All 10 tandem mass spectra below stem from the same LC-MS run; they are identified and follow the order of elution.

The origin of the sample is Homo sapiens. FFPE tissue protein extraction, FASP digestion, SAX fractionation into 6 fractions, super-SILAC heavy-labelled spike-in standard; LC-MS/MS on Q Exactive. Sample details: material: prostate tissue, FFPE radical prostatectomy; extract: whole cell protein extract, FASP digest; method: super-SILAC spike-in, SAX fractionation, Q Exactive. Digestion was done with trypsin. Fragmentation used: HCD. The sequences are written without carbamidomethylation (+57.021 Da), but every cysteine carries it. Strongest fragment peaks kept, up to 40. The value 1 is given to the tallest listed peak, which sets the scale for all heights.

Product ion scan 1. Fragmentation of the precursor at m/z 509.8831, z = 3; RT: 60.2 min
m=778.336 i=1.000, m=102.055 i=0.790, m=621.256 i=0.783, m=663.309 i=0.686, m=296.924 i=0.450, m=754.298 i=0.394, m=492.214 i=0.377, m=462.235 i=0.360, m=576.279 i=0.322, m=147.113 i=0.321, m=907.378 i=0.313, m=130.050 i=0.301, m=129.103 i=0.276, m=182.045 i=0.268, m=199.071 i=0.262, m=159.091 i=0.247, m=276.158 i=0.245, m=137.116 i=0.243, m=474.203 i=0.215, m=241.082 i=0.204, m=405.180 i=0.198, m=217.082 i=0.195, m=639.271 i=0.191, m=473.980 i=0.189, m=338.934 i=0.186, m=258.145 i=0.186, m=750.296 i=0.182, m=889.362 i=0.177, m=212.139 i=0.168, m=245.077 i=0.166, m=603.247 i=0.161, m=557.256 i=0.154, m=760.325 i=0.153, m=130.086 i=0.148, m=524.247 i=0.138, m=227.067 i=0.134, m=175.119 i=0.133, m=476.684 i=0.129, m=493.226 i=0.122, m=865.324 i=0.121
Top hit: KM[+15.9949]ESEEDSNWEK (99%)
Cleavages seen: 9 of 11; Protein: Golgi phosphoprotein 3-like (GOLPH3L, Q9H4A5); Protein positions: 20-31; Precursor neutral mass: 1526.627 Da; Residues whose order the peaks leave open: K1-E3
Assigned peaks: {"102.055": "Imm-E", "129.103": "y1-H2O", "130.086": "y1-NH3", "147.113": "y1", "159.091": "Imm-W", "199.071": "internal-ES-H2O", "212.139": "b2-CH4SO", "217.082": "internal-ES", "227.067": "internal-ED-H2O", "245.077": "internal-ED", "258.145": "y2-H2O", "276.158": "y2", "405.180": "b3", "462.235": "y3", "474.203": "b4-H2O", "476.684": "b8++", "492.214": "b4", "557.256": "b5-CH4SO", "576.279": "y4", "603.247": "b5-H2O", "621.256": "b5", "663.309": "y5", "750.296": "b6", "760.325": "y6-H2O", "778.336": "y6", "865.324": "b7", "889.362": "y7-H2O", "907.378": "y7"}

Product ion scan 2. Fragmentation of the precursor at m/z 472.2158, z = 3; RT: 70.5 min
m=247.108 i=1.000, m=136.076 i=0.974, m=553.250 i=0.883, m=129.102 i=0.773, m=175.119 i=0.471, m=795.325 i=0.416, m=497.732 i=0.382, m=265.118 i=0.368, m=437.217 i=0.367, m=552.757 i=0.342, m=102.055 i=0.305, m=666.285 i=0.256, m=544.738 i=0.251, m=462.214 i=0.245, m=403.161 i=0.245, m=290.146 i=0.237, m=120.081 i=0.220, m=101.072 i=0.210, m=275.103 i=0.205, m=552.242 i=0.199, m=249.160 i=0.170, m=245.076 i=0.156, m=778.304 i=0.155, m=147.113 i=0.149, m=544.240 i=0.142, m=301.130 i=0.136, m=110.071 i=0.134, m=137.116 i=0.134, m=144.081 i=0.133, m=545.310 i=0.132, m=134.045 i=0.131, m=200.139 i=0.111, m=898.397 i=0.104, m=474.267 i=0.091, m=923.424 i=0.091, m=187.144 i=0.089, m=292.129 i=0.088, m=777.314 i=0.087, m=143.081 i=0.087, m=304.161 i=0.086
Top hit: EYQAKENDFDR (99%)
Cleavages seen: 8 of 10; Protein: Coatomer subunit epsilon (COPE, O14579); Protein positions: 289-299; Precursor neutral mass: 1413.626 Da; Residues whose order the peaks leave open: E1-Q3
Assigned peaks: {"101.072": "Imm-Q", "102.055": "a1", "120.081": "Imm-F", "136.076": "Imm-Y", "175.119": "y1", "200.139": "internal-AK", "265.118": "a2", "275.103": "b2-H2O", "290.146": "y2", "292.129": "internal-YQ", "403.161": "b3-H2O", "437.217": "y3", "462.214": "y7++", "497.732": "y8++", "552.242": "y4", "552.757": "y9-H2O++", "553.250": "y9-NH3++", "666.285": "y5", "777.314": "y6-H2O", "778.304": "y6-NH3", "795.325": "y6", "923.424": "y7"}

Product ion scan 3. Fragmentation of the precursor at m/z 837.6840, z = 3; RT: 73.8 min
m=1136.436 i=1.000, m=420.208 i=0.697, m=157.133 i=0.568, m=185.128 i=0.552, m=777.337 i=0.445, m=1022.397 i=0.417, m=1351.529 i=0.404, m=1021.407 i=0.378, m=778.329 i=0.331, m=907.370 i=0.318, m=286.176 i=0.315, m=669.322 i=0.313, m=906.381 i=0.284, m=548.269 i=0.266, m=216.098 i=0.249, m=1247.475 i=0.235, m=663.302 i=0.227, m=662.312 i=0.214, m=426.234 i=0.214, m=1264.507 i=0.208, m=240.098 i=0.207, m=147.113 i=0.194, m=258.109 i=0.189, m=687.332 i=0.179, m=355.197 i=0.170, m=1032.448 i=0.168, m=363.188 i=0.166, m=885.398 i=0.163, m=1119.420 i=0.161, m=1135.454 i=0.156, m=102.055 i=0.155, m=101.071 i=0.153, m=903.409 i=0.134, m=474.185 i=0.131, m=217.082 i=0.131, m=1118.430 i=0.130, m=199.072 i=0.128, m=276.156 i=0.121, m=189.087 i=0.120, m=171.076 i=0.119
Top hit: ALTSADGASEEQSQN[+0.9840]DEDNQGSEK (85%) or ALTSADGASEEQSQ[+0.9840]NDEDNQGSEK (10%) or ALTSADGASEEQSQNDEDN[+0.9840]QGSEK (5%)
Same sequence; the site is what is uncertain.
Cleavages seen: 16 of 23; Protein: Small ribosomal subunit protein mS27 (MRPS27, Q92552); Protein positions: 289-312; Precursor neutral mass: 2510.030 Da; Residues whose order the peaks leave open: A1-L2, S4-A8, S9-E10, S13-Q14
Assigned peaks, taking the likeliest candidate: {"101.071": "Imm-Q", "102.055": "Imm-E", "147.113": "y1", "157.133": "a2", "171.076": "internal-TS-H2O", "185.128": "b2", "189.087": "internal-TS", "199.072": "internal-SE-H2O", "216.098": "internal-QS", "217.082": "internal-SE", "240.098": "internal-EQ-H2O", "258.109": "internal-EQ", "276.156": "y2", "286.176": "b3", "355.197": "b4-H2O", "363.188": "y3", "420.208": "y4", "426.234": "b5-H2O", "474.185": "internal-SEEQ", "548.269": "y5", "662.312": "y6", "669.322": "b8-H2O", "687.332": "b8", "777.337": "y7", "885.398": "b10-H2O", "903.409": "b10", "906.381": "y8", "1021.407": "y9", "1032.448": "b11", "1118.430": "y10-H2O", "1136.436": "y10", "1247.475": "y11-NH3", "1351.529": "y12"}

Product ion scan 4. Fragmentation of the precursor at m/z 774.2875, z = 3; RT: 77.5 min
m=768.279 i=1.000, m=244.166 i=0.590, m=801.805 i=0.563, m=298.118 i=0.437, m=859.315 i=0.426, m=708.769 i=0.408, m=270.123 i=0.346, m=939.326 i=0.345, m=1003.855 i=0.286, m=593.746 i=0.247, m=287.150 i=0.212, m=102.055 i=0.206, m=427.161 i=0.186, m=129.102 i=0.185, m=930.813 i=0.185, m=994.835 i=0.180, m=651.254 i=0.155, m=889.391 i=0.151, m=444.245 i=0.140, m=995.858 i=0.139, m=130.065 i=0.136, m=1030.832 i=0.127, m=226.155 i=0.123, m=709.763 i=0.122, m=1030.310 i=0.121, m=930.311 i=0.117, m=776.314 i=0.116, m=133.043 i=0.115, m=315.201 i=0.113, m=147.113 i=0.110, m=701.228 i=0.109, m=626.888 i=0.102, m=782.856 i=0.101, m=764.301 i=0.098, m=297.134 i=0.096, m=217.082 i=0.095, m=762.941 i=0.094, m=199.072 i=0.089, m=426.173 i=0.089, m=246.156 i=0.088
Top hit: QWECDGEN[+0.9840]DCHDQSDEAPK (99%)
Cleavages seen: 12 of 18; Protein: Prolow-density lipoprotein receptor-related protein 1 (LRP1, Q07954); Protein positions: 2875-2893; Precursor neutral mass: 2319.841 Da; Residues whose order the peaks leave open: Q1-W2, G6-E7, C10-H11, D12-D15
Assigned peaks: {"102.055": "Imm-E", "129.102": "y1-H2O", "133.043": "Imm-C(cam)", "147.113": "y1", "226.155": "y2-H2O", "244.166": "y2", "287.150": "a2", "297.134": "b2-H2O", "298.118": "b2-NH3", "315.201": "y3", "426.173": "b3-H2O", "427.161": "b3-NH3", "444.245": "y4", "593.746": "y10++", "651.254": "y11++", "701.228": "b5-H2O", "708.769": "y12++", "768.279": "prec-H2O+++", "801.805": "y14++", "859.315": "y15++", "889.391": "y8", "930.311": "b15-H2O++", "930.813": "y16-NH3++", "939.326": "y16++", "1003.855": "y17++", "1030.832": "b17-NH3++"}

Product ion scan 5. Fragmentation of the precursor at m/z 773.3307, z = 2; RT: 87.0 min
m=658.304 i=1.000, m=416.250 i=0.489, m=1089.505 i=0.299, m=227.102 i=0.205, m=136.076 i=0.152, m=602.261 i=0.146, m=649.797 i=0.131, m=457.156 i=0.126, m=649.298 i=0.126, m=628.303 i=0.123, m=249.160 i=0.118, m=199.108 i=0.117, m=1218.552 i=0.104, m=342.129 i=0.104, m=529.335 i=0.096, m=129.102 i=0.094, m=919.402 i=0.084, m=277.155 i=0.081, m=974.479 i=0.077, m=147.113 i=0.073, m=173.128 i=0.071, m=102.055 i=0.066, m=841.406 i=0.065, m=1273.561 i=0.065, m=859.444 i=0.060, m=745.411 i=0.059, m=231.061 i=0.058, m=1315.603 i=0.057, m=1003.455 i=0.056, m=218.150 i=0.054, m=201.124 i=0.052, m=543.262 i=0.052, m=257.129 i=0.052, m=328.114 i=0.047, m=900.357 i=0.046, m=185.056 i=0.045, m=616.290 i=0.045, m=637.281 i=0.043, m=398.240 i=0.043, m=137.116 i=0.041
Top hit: DDPEN[+0.9840]DNSELPTAK (98%)
Cleavages seen: 10 of 13; Protein: Ubiquitin carboxyl-terminal hydrolase 7 (USP7, Q93009); Protein positions: 771-784; Precursor neutral mass: 1544.647 Da; Residues whose order the peaks leave open: S8-E9, P11-T12
Assigned peaks: {"102.055": "Imm-E", "129.102": "y1-H2O", "147.113": "y1", "199.108": "internal-PT", "201.124": "y2-NH3", "218.150": "y2", "227.102": "internal-PE", "231.061": "b2", "328.114": "b3", "342.129": "internal-DPE", "398.240": "y4-H2O", "416.250": "y4", "457.156": "b4", "529.335": "y5", "649.298": "y12-H2O++", "649.797": "y12-NH3++", "658.304": "y12++", "745.411": "y7", "859.444": "y8", "974.479": "y9", "1089.505": "y10", "1218.552": "y11", "1315.603": "y12"}

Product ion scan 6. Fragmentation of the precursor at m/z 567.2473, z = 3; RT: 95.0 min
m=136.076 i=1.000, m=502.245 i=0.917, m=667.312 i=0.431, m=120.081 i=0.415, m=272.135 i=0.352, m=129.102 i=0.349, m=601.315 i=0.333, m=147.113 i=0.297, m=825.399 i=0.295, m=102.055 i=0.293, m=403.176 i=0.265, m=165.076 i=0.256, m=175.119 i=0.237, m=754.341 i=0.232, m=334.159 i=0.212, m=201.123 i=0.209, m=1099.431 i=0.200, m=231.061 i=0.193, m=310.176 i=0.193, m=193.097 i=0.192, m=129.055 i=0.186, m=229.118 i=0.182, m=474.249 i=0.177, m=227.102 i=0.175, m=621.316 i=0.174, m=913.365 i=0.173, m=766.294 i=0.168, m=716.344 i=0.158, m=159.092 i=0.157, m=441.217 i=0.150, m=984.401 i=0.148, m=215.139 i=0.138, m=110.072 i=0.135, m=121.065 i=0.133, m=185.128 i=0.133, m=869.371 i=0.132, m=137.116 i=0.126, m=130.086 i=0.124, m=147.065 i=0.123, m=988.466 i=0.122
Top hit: RN[+0.9840]MVVDDDSPEMYK (99%)
Cleavages seen: 11 of 13; Protein: Nexilin (NEXN, Q0ZGT2); Protein positions: 349-362; Precursor neutral mass: 1698.720 Da; Residues whose order the peaks leave open: R1-N2, P10-E11
Assigned peaks: {"102.055": "Imm-E", "129.102": "y1-H2O", "130.086": "y1-NH3", "136.076": "Imm-Y", "147.113": "y1", "227.102": "internal-PE", "231.061": "internal-DD", "272.135": "b2", "310.176": "y2", "334.159": "y5++", "403.176": "b3", "441.217": "y3", "474.249": "a4", "502.245": "b4", "601.315": "b5", "667.312": "y5", "716.344": "b6", "754.341": "y6", "869.371": "y7", "984.401": "y8", "1099.431": "y9"}

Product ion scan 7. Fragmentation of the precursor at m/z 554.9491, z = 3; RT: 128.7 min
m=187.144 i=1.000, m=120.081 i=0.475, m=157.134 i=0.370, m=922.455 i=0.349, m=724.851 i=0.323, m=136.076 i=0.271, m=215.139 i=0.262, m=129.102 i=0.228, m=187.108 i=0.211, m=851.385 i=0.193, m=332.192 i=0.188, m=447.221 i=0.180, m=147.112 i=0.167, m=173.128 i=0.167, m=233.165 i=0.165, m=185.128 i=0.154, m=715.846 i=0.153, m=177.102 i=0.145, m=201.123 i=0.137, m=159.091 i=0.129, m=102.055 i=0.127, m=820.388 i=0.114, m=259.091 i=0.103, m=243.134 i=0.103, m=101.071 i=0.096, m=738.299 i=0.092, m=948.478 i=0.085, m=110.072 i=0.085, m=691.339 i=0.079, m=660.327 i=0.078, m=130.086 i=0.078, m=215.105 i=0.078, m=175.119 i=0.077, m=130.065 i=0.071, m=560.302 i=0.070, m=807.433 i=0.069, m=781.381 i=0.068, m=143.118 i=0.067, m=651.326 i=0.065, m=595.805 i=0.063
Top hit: TIEELEKEMLN[+0.9840]GQK (99%)
Cleavages seen: 11 of 13; Protein: Glycerol-3-phosphate dehydrogenase 1-like protein (GPD1L, Q8N335); Protein positions: 285-298; Precursor neutral mass: 1661.825 Da; Residues whose order the peaks leave open: L5-E6, G12-Q13
Assigned peaks: {"101.071": "Imm-Q", "102.055": "Imm-E", "129.102": "y1-H2O", "130.086": "y1-NH3", "147.112": "y1", "187.144": "a2", "215.139": "b2", "243.134": "internal-IE", "259.091": "internal-EE", "332.192": "y3", "447.221": "y4", "560.302": "y5", "595.805": "y10++", "651.326": "y11-H2O++", "660.327": "y11++", "691.339": "y6", "715.846": "y12-H2O++", "724.851": "y12++", "781.381": "y13++", "820.388": "y7", "948.478": "y8"}

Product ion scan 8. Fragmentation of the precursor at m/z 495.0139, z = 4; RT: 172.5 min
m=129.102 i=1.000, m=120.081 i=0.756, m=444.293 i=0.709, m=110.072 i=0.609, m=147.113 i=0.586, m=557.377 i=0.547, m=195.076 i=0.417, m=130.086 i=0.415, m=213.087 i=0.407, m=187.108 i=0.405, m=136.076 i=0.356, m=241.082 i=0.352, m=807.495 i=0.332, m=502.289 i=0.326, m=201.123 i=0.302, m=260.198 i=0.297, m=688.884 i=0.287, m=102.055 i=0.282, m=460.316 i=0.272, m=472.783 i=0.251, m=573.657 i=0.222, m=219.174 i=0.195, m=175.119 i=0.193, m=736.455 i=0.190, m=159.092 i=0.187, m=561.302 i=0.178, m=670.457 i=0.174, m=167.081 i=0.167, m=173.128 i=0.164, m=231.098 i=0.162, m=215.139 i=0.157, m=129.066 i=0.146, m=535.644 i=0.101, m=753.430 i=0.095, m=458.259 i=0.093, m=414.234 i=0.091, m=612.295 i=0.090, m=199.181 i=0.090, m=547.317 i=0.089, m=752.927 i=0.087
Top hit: EEN[+0.9840]VKADVFHAYLSLLK (95%)
Cleavages seen: 9 of 16; Protein: Cullin-associated NEDD8-dissociated protein 1 (CAND1, Q86VP6); Protein positions: 387-403; Precursor neutral mass: 1976.026 Da; Residues whose order the peaks leave open: N3-V4, A6-F9, Y12-L13, S14-L15
Assigned peaks: {"102.055": "a1", "110.072": "Imm-H", "120.081": "Imm-F", "129.102": "y1-H2O", "130.086": "y1-NH3", "136.076": "Imm-Y", "147.113": "y1", "173.128": "internal-LS-CO", "201.123": "internal-LS", "231.098": "a2", "241.082": "b2-H2O", "260.198": "y2", "414.234": "internal-N[+0.9840]VKA", "460.316": "y4", "472.783": "y8++", "502.289": "y13+++", "573.657": "y15+++", "612.295": "b11-H2O++", "688.884": "y12++", "736.455": "y6", "752.927": "y13++", "753.430": "y13++ M+1", "807.495": "y7"}

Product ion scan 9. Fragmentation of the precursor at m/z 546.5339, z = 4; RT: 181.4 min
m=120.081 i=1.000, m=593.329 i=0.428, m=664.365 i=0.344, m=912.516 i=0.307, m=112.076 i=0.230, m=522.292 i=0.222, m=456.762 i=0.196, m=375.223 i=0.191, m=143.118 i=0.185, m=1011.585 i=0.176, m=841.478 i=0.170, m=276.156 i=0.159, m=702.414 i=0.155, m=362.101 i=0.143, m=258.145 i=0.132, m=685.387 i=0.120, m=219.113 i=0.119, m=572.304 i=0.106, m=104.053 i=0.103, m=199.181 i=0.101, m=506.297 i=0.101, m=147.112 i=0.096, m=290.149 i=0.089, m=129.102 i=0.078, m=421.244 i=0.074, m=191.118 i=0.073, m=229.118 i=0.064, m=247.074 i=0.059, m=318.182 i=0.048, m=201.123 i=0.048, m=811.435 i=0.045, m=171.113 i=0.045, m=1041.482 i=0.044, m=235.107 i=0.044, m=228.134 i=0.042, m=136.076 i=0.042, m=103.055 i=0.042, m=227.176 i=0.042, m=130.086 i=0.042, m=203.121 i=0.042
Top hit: [+42.0106]-ATKEQLKAVMDDFAAFVEK (99%)
Cleavages seen: 11 of 18; Protein: Albumin (ALB, P02768); Protein positions: 563-581; Precursor neutral mass: 2182.106 Da; Residues whose order the peaks leave open: A1-K7
Assigned peaks: {"104.053": "Imm-M", "120.081": "Imm-F", "129.102": "y1-H2O", "130.086": "y1-NH3", "143.118": "internal-AV-CO", "147.112": "y1", "171.113": "internal-AV", "191.118": "internal-FA-CO", "201.123": "internal-VE-CO", "219.113": "internal-FA", "229.118": "internal-VE", "247.074": "internal-MD", "258.145": "y2-H2O", "276.156": "y2", "290.149": "internal-FAA", "318.182": "internal-AFV", "362.101": "internal-MDD", "375.223": "y3", "421.244": "b7++", "456.762": "b8++", "506.297": "b9++", "522.292": "y4", "593.329": "y5", "664.365": "y6", "811.435": "y7", "841.478": "b7", "912.516": "b8", "1011.585": "b9", "1041.482": "y9"}

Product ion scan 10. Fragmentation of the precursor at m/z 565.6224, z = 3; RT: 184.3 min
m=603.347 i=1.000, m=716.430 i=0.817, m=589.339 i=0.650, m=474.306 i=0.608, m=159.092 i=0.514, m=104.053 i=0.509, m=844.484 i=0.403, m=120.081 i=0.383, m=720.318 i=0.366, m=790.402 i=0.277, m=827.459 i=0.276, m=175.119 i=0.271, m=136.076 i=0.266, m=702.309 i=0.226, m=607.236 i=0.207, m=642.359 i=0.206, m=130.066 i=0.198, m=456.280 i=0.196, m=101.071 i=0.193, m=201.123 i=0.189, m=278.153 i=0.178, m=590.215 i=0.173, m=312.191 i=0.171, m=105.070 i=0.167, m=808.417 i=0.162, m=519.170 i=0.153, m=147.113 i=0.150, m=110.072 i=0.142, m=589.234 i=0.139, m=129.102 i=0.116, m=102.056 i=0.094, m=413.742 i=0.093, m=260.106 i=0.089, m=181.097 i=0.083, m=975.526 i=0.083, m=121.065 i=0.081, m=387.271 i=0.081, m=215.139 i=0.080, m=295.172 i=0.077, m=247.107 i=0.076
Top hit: QYEDALMQLESVLR (99%)
Cleavages seen: 8 of 13; Protein: Cytochrome P450 20A1 (CYP20A1, Q6UW02); Protein positions: 223-236; Precursor neutral mass: 1693.845 Da; Residues whose order the peaks leave open: Q1-A5, V12-L13
Assigned peaks: {"101.071": "a1", "102.056": "Imm-E", "104.053": "Imm-M", "136.076": "Imm-Y", "175.119": "y1", "260.106": "internal-MQ", "387.271": "y3", "413.742": "y7-H2O++", "474.306": "y4", "519.170": "b4-NH3", "589.234": "b5-H2O", "590.215": "b5-NH3", "603.347": "y5", "607.236": "b5", "702.309": "b6-H2O", "716.430": "y6", "720.318": "b6", "827.459": "y7-NH3", "844.484": "y7", "975.526": "y8"}